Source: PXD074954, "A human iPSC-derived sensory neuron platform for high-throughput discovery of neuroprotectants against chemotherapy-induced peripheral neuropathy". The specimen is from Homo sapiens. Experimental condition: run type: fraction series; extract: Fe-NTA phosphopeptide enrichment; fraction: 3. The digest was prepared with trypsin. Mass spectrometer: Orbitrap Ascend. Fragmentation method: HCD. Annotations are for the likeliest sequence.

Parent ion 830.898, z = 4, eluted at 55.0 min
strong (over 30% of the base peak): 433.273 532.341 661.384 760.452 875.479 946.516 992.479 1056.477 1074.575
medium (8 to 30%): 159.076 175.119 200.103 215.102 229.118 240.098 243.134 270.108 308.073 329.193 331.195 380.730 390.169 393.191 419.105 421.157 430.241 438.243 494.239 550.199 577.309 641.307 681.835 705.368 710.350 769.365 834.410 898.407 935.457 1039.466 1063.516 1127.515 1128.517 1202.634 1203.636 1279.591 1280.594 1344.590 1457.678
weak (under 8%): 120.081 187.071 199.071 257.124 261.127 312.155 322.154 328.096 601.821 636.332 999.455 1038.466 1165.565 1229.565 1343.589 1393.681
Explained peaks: imm(F) at 120.08, internal GT at 159.08, y1 at 175.12, internal DA at 187.07, internal AQ at 200.10, internal VD at 215.10, internal VE at 229.12, internal LE at 243.13, internal QQ at 257.12, internal M[Oxidation]L at 261.13, internal C[Carbamidomethyl]M[Oxidation] at 308.07, y5-H2O++ at 312.16, y2 at 322.15, y3-CH4SO at 329.19, internal M[Oxidation]LE at 390.17, y3 at 393.19, internal C[Carbamidomethyl]M[Oxidation]L at 421.16, y4-CH4SO at 430.24, b1 at 433.27, y4 at 494.24, b2 at 532.34, internal C[Carbamidomethyl]M[Oxidation]LE at 550.20, y5-CH4SO at 577.31, y5 at 641.31, b3 at 661.38, y6-CH4SO at 705.37, b4 at 760.45, y6 at 769.37, y7-CH4SO at 834.41, b5 at 875.48, y7 at 898.41, y8-CH4SO at 935.46, b6 at 946.52, y9-CH4SO at 992.48, y8 at 999.46, y9-H2O at 1038.47, y9-H2O M+1 at 1039.47, y9 at 1056.48, y10-CH4SO at 1063.52, b7 at 1074.58, y10 at 1127.52, y10 M+1 at 1128.52, b8 at 1202.63, b8 M+1 at 1203.64, y12-CH4SO at 1279.59, y12-CH4SO M+1 at 1280.59, y12 at 1343.59, y12 M+1 at 1344.59
Best hit: [TMTpro]-QVEVDAQQC[Carbamidomethyl]M[Oxidation]LEILDTAGTEQFTAM[Oxidation]R (high)
Mods: a TMTpro tag on the N-terminus, carbamidomethylation on C9, oxidation on M10 and oxidation on M25
Elemental formula: C132[13C]7H227N35[15N]2O50S3
Calculated mass: 3319.5695 Da
Intensity explained: 87%
Bond coverage: 19 of 25
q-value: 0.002
Observed mass: 3319.563 Da